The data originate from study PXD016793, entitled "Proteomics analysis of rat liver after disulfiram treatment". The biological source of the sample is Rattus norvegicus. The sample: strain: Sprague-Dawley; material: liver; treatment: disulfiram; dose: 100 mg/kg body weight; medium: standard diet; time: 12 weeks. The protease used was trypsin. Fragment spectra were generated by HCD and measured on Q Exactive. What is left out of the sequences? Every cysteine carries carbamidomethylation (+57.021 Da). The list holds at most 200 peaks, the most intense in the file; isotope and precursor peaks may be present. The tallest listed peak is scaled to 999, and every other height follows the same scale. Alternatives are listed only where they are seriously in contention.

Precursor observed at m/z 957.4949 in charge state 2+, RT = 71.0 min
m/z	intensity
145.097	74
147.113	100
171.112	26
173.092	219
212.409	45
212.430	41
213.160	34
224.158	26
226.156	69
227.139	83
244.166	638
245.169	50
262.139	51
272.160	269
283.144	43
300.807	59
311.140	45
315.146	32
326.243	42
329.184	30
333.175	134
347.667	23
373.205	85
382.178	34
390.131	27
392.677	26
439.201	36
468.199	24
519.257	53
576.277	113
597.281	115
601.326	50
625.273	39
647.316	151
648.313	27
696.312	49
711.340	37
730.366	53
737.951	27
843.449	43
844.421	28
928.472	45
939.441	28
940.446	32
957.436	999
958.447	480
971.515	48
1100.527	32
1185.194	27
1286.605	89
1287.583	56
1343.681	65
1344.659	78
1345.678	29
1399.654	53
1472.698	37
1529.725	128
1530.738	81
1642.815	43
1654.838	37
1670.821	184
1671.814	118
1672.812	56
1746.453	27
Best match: TAVLGEGDTVQLENKDPK - very high
Mods: none
Monoisotopic mass: 1912.9742 Da
Mass error: +0.6 ppm
Share of listed intensity explained: 43%
Cleavages seen: 12 of 17
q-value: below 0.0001
Organism: Rattus norvegicus
Order taken from the database: T1-A2, G7-T9, N14-D16
Peaks accounted for: 145.097 a2 | 147.113 y1 | 171.112 internal-AV | 173.092 b2 | 213.160 internal-VL | 226.156 y2-H2O | 227.139 y2-NH3 | 244.166 y2 | 245.169 y2 M+1 | 272.160 b3 | 329.184 internal-TVQ | 601.326 y5 | 730.366 y6 | 843.449 y7 | 844.421 b9 | 971.515 y8 | 1343.681 y12 | 1472.698 y13 | 1529.725 y14 | 1530.738 y14 M+1 | 1642.815 y15 | 1670.821 b16 | 1671.814 b16 M+1 | 1672.812 b16 M+2